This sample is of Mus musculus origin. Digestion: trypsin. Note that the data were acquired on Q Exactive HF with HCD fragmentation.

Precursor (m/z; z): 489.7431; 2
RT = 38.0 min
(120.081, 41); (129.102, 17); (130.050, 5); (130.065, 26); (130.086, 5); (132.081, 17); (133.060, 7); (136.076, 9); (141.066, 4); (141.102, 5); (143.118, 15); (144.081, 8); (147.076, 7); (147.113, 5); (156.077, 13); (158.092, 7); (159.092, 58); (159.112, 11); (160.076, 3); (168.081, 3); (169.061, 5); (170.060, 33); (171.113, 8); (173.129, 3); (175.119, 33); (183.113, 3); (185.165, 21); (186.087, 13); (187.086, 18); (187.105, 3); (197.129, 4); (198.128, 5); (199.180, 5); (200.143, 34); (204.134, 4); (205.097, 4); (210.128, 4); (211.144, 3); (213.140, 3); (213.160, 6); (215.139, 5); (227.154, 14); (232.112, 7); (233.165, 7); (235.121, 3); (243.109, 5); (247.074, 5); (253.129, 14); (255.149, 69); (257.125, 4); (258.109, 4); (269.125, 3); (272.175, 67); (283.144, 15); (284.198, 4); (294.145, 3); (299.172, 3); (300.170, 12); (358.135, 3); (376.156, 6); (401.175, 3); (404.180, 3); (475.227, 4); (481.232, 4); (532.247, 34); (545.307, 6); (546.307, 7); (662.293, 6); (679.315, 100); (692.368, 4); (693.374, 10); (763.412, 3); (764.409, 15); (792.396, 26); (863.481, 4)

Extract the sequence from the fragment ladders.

Neutral mass 977.472 Da (precursor m/z 489.7431, 2+).

y ladder as read from the C-terminus, with water plus a proton (19.018) as the base:
y1 175.119: +156.101 = R
y 475.227: +300.108 = maybe H + Y, or N + W; order not shown
y 532.247: +57.020 = G
y 679.315: +147.068 = F
y 792.396: +113.081 = L/I
Delta mass, final y ion to intact peptide (MH+): 186.08 = W

Reading, N- to C-terminus: WLFG<gap 300.108>R (unresolved stretches are given as masses). Read L as L or I.

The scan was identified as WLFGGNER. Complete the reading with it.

Gap 300.108 -> GNE (300.107)
The peptide's calculated mass is 977.472 Da.

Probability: 0.99
Ion assignments: 175.12 [y1], 475.23 [y4], 532.25 [y5], 679.32 [y6], 792.40 [y7], 300.17 [b2], 158.09 [y1-NH3], 401.18 [y3-NH3], 662.29 [y6-NH3], 272.18 [a2], 481.23 [p-NH3(2+)], 205.10 [int(FG)], 358.14 [int(GGNE)], 120.08 [immonium F], 159.09 [immonium W]